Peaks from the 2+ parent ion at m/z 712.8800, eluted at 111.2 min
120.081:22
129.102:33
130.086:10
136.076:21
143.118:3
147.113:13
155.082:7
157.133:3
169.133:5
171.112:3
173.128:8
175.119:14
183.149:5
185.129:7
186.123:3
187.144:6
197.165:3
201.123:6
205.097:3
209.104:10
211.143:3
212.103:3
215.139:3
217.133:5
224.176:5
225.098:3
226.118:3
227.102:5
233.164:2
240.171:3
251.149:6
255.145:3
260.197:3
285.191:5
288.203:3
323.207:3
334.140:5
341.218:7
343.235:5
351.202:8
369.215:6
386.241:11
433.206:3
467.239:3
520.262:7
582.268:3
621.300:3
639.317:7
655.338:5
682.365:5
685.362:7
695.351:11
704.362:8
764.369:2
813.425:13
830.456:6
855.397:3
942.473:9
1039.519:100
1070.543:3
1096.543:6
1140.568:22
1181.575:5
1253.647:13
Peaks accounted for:
ion	m/z
y1 +R	175.119
y5	685.362
y6 +Q	813.425
y7 +E	942.473
y8 +P	1039.519
y8++	520.262
y9 +T	1140.568
y10 +L	1253.647
b2 +[Carbamyl]-KL	285.191
b3 +T	386.241
b3-NH3	369.215
prec-NH3++	704.362
internal-VT-CO	173.128
internal-LT-CO	187.144
internal-VT	201.123
internal-LT	215.139
internal-PE	227.102
imm(F)	120.081
imm(Y)	136.076
Peptide: [Carbamyl]-KLTPEQFYVTR, 0.99
Modified residues: carbamylation on the N-terminus
Molecular formula: C65H101N17O19
Explained intensity: 54%
Protein: Methionine-R-sulfoxide reductase B2, mitochondrial (MSRB2, Q9Y3D2)
Position in protein: 57-67
Stretches of unproven order: F7-T10

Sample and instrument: This one is from Homo sapiens. The sample: run type: fraction series; strain: HEK293; material: cells; dose: 250 µg peptide; fraction: 06. Proteins were proteolysed with trypsin. Spectra were acquired by HCD fragmentation.